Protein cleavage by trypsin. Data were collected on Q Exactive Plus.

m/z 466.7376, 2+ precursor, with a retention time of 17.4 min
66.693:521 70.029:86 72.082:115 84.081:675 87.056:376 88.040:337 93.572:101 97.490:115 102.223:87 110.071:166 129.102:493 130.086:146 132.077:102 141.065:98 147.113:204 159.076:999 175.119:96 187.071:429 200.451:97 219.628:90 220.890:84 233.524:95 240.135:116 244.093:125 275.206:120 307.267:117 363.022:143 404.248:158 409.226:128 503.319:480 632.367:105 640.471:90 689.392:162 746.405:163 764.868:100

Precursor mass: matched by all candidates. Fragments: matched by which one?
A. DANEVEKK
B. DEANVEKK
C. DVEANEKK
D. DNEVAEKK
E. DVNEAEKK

A, peptide DANEVEKK.

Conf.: almost certain
Labelled peaks:
imm V: 72.08
imm K-NH3: 84.08
imm N: 87.06
a1: 88.04
y1-H2O: 129.10
y1-NH3: 130.09
y1: 147.11
a2: 159.08
b2: 187.07
NE internal: 244.09
y2: 275.21
y3: 404.25
y7²⁺: 409.23
y4: 503.32
y5: 632.37
y6: 746.41